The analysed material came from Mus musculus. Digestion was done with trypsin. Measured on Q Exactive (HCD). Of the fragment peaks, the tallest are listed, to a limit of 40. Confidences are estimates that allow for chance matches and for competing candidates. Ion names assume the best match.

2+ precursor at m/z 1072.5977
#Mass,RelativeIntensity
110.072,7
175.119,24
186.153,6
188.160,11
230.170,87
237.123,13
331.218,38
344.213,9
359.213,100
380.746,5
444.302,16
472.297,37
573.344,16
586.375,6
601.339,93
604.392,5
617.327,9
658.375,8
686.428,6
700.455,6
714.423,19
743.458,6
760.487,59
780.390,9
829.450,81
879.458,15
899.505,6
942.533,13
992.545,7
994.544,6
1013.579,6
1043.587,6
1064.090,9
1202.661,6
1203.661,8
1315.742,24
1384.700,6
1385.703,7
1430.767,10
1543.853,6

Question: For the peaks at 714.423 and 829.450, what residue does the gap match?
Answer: A residue mass of 115.027, that of aspartate (D), matches the observed gap of 115.027.

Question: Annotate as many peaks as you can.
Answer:
y1	175.12
cleaved tag	230.17
a1	331.22
b1	359.21
a2	444.30
b2	472.30
a3	573.34
K[+229.1629]VE internal	586.38
b3	601.34
y9^2	658.38
a4	686.43
b4	714.42
y4-17	743.46
y4	760.49
b5	829.45
PTDK[+229.1629]VE internal	899.51
b6	942.53
parent-17^2	1064.09
y8	1202.66
y8+i	1203.66
y9	1315.74
b10	1384.70
b10+i	1385.70
y10	1430.77
y11	1543.85

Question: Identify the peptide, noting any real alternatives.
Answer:
1. [+229.1629]-EIEIDIEPTDK[+229.1629]VER - confident